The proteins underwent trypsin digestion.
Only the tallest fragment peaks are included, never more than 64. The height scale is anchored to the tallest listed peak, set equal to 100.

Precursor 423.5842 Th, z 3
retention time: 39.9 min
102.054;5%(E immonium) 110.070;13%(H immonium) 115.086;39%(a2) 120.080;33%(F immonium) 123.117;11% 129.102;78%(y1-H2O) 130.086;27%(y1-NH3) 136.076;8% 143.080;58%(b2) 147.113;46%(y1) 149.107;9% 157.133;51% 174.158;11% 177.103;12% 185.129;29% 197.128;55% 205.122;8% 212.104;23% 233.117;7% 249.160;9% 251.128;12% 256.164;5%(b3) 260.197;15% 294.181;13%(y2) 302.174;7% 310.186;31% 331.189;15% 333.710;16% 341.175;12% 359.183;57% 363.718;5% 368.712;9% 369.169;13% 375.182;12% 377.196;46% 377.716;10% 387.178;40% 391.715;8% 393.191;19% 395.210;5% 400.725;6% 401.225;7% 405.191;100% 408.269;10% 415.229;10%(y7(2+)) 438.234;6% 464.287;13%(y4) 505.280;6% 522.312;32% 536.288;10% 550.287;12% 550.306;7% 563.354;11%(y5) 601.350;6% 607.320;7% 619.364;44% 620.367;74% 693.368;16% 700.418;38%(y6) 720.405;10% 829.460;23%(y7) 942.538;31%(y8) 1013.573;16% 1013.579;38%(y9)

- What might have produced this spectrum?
  #1 AAIALEHVGIFK (prob. 0.99)

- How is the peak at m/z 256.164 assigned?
  It is b3 at m/z 256.164: the first 3 residues (AAI), charge 1+.

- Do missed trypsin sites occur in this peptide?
  Count: 0.

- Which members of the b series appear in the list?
  b2 and b3.

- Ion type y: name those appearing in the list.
  y1, y2, y4, y5, y6, y7, y8 and y9.